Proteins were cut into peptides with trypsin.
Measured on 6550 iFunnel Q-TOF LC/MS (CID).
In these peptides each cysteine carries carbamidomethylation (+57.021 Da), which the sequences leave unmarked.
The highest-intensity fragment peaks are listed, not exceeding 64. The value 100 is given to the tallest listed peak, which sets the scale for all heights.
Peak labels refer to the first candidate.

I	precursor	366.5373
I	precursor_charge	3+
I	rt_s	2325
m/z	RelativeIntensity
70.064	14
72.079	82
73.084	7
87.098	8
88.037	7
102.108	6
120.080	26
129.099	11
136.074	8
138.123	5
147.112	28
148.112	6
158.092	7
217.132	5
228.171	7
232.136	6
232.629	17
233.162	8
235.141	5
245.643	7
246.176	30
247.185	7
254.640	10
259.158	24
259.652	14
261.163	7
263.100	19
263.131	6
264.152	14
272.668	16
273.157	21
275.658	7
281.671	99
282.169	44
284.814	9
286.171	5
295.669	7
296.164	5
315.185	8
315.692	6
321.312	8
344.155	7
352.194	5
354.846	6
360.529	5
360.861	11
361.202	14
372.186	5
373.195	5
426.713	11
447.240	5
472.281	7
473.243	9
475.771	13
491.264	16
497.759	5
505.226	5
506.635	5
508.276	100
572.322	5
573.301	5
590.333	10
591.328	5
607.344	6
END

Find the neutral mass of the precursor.
The value is 1096.590 Da, the product of (m/z − 1.00728) and 3.

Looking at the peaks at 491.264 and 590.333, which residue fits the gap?
The residue mass of valine (V) is 99.068, which matches the gap of 99.069.

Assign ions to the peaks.
| m/z | ion |
|---|---|
| 147.112 | y1 +K |
| 361.202 | y3 +DV |
| 508.276 | y4 +F |
| 254.640 | y4^2 |
| 607.344 | y5 +V |
| 475.771 | y8^2 +KNT |
| 491.264 | b4 |
| 590.333 | b5 +V |
| 295.669 | b5^2 |
| 426.713 | b7^2 +FD |
| 228.171 | y2-H2O |
| 473.243 | b4-H2O |
| 572.322 | b5-H2O |
| 573.301 | b5-NH3 |
| 360.529 | precursor-H2O^3 |
| 360.861 | precursor-NH3^3 |
| 72.079 | immonium V |
| 120.080 | immonium F |
| 73.084 | immonium V+i |

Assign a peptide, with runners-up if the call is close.
FKNTVFDVK
Probability correct: 98%

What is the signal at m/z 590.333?
Ion b5 is the peak at m/z 590.333: the first 5 residues (FKNTV), charge 1+.

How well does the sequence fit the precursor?
Using the theoretical m/z of 366.5378, one obtains an error of -1.5 ppm.

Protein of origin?
Mitochondrial outer membrane protein porin 2 (L484_009397, W9RIY9, Morus notabilis), residues 62 to 70.

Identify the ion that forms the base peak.
You are looking at y4 at m/z 508.276, which corresponds to the last 4 residues (FDVK), charge 1+.